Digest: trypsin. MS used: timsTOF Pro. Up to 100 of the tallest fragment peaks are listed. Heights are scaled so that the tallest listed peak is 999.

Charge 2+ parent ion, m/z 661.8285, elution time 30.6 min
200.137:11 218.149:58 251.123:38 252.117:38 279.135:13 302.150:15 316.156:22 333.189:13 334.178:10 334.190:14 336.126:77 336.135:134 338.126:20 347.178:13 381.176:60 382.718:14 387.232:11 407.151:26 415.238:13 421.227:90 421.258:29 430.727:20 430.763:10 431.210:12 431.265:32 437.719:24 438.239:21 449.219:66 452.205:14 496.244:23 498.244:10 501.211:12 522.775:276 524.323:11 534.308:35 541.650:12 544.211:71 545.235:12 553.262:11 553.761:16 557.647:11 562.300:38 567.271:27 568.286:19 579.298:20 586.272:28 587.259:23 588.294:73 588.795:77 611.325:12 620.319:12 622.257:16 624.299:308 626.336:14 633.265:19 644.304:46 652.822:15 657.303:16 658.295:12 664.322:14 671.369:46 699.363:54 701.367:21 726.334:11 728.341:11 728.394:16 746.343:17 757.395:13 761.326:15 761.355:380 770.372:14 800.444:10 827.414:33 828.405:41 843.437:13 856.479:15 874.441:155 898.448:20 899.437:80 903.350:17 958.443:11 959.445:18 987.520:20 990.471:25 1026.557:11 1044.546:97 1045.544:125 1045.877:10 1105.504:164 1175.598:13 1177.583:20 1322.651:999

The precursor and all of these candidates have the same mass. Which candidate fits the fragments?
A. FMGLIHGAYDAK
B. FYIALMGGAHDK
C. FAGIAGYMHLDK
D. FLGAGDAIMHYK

A, i.e. FMGLIHGAYDAK.

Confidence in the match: confident
Matched peaks: 200.137 -> y2-H2O; 218.149 -> y2; 251.123 -> a2; 302.150 -> int MGL; 316.156 -> y3-NH3; 336.135 -> b3; 381.176 -> y7(2+); 407.151 -> int GAYD; 415.238 -> int MGLI; 421.227 -> a4; 431.210 -> b4-H2O; 437.719 -> y8(2+); 449.219 -> b4; 496.244 -> y4; 522.775 -> y10(2+); 534.308 -> a5; 553.262 -> b10(2+); 562.300 -> b5; 567.271 -> y5; 579.298 -> y11-H2O(2+); 588.294 -> y11(2+); 588.795 -> y11(2+) isotope; 624.299 -> y6; 652.822 -> parent-H2O(2+); 671.369 -> a6; 699.363 -> b6; 761.355 -> y7; 827.414 -> b8; 874.441 -> y8; 987.520 -> y9; 990.471 -> b9; 1026.557 -> y10-H2O; 1044.546 -> y10; 1045.544 -> y10 isotope; 1105.504 -> b10; 1175.598 -> y11; 1322.651 -> parent